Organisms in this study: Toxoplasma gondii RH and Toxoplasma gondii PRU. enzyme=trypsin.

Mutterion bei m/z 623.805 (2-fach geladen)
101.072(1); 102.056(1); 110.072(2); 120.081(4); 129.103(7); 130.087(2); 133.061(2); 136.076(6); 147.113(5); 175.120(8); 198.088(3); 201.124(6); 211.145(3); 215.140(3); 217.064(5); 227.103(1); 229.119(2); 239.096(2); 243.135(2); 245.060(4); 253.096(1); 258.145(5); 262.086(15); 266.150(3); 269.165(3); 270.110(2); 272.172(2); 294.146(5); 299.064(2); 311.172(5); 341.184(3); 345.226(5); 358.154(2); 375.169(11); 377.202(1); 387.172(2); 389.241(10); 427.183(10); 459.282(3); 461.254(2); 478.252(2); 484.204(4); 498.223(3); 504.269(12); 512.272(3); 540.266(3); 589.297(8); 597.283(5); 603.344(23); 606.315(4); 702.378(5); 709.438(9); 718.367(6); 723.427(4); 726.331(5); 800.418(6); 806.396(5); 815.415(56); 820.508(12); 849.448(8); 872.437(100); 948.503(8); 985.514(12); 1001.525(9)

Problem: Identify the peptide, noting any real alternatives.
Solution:
1. M[Oxidation]NLGPDVDLEK | 99%

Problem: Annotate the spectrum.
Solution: 872.437 y8+; 815.415 y7+; 262.086 b2+; 985.514 y9+; 504.269 y4+; 375.169 b3+; 389.241 y3+; 427.183 PDVD internal; 129.103 y1-H2O+; 718.367 y6+; 201.124 DL-CO internal; 311.172 b3-CH4SO+; 258.145 y2-H2O+; 147.113 y1+; 245.060 b2-NH3+; 198.088 b2-CH4SO+; 540.266 PDVDL internal; 215.140 LE-CO internal; 130.087 y1-NH3+; 270.110 GPD internal; 229.119 DL internal; 243.135 LE internal; 102.056 immonium E

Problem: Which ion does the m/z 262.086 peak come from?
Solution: Ion: b2+. m/z: 262.086. Corresponds to the first 2 residues (MN), charge 1+.